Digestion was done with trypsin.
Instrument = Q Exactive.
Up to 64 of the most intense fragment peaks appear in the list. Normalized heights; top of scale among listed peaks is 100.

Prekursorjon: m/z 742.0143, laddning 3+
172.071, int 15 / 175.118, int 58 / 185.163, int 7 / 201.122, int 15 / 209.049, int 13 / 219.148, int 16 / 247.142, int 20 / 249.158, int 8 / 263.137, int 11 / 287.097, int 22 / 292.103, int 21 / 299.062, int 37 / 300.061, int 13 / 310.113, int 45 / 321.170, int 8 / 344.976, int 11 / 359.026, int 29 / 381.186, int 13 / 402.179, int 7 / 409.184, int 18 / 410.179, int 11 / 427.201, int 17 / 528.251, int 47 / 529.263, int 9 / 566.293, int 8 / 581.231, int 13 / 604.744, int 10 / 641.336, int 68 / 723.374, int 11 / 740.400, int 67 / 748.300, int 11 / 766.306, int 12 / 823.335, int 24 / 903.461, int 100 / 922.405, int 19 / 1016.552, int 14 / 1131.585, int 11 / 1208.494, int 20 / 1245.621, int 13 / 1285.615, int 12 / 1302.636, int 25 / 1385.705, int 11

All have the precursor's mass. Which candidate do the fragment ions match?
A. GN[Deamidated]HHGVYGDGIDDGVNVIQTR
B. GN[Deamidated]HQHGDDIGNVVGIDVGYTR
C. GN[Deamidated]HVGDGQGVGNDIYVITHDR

Final answer: C, GN[Deamidated]HVGDGQGVGNDIYVITHDR.

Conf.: probable, 95%
Ion assignments: y7 at 903.461 | y5 at 641.336 | y6 at 740.400 | y1 at 175.118 | y4 at 528.251 | b3 at 310.113 | y11 at 1302.636 | b9 at 823.335 | internal GND at 287.097 | b3-H2O at 292.103 | b13 at 1208.494 | b10 at 922.405 | b4 at 409.184 | y3 at 427.201 | internal GN at 172.071 | y8 at 1016.552 | b6 at 581.231 | a4 at 381.186 | y10 at 1245.621 | b8 at 766.306 | y11-NH3 at 1285.615 | y3-NH3 at 410.179 | internal YV at 263.137 | y9 at 1131.585 | b8-H2O at 748.300 | y6-NH3 at 723.374 | b13++ at 604.744 | y5++ at 321.170 | y9++ at 566.293